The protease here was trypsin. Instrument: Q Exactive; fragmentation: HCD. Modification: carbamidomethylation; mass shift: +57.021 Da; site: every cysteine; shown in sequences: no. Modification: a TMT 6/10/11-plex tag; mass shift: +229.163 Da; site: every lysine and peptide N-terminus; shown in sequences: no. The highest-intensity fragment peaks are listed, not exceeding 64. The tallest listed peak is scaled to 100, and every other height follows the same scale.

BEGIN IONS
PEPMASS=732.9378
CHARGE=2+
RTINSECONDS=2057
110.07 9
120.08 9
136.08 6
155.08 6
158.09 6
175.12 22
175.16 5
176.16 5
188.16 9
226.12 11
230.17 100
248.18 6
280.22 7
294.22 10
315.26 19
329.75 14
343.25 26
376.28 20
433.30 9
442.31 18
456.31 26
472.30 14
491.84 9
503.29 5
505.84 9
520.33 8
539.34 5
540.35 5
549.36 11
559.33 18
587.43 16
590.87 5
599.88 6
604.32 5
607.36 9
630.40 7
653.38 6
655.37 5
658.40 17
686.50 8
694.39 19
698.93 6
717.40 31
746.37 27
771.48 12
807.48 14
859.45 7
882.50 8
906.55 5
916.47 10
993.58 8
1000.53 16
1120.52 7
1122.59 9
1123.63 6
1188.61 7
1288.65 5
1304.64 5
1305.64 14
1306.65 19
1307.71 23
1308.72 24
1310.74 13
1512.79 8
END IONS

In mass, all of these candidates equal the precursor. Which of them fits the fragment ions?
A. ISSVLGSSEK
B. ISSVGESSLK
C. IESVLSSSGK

Answer: C (IESVLSSSGK). Matched b and y ions by option: 2 for A, 2 for B and 13 for C.

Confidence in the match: 99%
Assigned peaks: 230.17 -> tag ion | 343.25 -> b1 | 376.28 -> y1 | 315.26 -> a1 | 694.39 -> y5 | 559.33 -> b3 | 658.40 -> b4 | 472.30 -> b2 | 807.48 -> y6 | 771.48 -> b5 | 433.30 -> y2 | 607.36 -> y4 | 520.33 -> y3 | 993.58 -> y8 | 630.40 -> a4 | 906.55 -> y7